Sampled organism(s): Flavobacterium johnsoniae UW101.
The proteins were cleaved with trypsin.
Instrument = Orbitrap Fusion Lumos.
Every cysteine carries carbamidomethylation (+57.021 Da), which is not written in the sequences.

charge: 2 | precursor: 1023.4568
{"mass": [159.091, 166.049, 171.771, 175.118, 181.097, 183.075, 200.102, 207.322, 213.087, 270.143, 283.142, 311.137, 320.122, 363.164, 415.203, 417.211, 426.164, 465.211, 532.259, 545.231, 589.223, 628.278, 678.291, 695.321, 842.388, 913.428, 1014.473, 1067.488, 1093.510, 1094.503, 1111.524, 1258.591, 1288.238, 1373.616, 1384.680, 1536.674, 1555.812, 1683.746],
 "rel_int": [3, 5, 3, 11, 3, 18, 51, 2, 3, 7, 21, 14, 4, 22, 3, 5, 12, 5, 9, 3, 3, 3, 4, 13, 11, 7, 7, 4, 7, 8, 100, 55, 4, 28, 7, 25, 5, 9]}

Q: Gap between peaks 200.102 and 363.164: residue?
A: The match is tyrosine (Y): gap 163.062, residue mass 163.063.

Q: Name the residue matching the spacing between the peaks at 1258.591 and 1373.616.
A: The match is aspartate (D): gap 115.025, residue mass 115.027.

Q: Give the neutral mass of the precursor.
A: The m/z less the proton mass (1.00728), all multiplied by 2, is 2044.899 Da.

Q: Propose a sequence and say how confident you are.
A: AQYFYDFPTAFYGWNR, 99%

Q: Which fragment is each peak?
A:
1111.524 → y9
1258.591 → y10
200.102 → b2
1373.616 → y11
1536.674 → y12
363.164 → b3
283.142 → internal YF-CO
183.075 → b2-NH3
311.137 → internal YF
695.321 → y5
426.164 → internal FYD
175.118 → y1
842.388 → y6
532.259 → y4
1683.746 → y13
1094.503 → y9-NH3
913.428 → y7
270.143 → internal PTA
1093.510 → y9-H2O
1014.473 → y8
417.211 → internal FPTA
678.291 → y5-NH3
589.223 → internal YFYD
159.091 → W immonium

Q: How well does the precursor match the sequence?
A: Since the calculated m/z is 1023.4627, the error works out to -5.7 ppm.

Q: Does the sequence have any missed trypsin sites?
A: Missed cleavages: none.

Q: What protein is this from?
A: Alpha/beta hydrolase fold protein (Fjoh_4179, A5FC76), residues 153 to 168.

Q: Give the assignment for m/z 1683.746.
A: m/z 1683.746 corresponds to y13, i.e. the last 13 residues (FYDFPTAFYGWNR), charge 1+.